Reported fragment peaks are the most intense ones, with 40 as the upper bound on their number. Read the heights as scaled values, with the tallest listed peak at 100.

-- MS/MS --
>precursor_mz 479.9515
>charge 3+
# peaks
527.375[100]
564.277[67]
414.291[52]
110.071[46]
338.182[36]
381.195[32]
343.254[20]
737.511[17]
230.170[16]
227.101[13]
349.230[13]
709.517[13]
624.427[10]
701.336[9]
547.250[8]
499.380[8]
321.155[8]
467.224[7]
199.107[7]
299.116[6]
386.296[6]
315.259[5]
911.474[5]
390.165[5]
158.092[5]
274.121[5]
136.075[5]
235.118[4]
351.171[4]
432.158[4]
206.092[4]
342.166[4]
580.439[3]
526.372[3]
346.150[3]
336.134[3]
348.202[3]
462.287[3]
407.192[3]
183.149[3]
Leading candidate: [TMT6plex]-LALPLHPEYR
ID confidence: high, 99%
Error: -1.1 ppm
Identified fragments:
| m/z | ion |
|---|---|
| 110.071 | Imm-H |
| 136.075 | Imm-Y |
| 158.092 | y1-NH3 |
| 199.107 | internal PE-CO |
| 227.101 | internal PE |
| 230.170 | intact tag |
| 235.118 | internal HP |
| 315.259 | a1 |
| 321.155 | y2-NH3 |
| 338.182 | y2 |
| 342.166 | y5-H2O++ |
| 343.254 | b1 |
| 348.202 | internal PLH |
| 351.171 | y5++ |
| 386.296 | a2 |
| 390.165 | internal PEY |
| 414.291 | b2 |
| 467.224 | y3 |
| 499.380 | a3 |
| 527.375 | b3 |
| 547.250 | y4-NH3 |
| 564.277 | y4 |
| 624.427 | b4 |
| 701.336 | y5 |
| 709.517 | a5 |
| 737.511 | b5 |
| 911.474 | y7 |

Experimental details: Proteins were cut into peptides with trypsin. Source instrument: Orbitrap Fusion Lumos.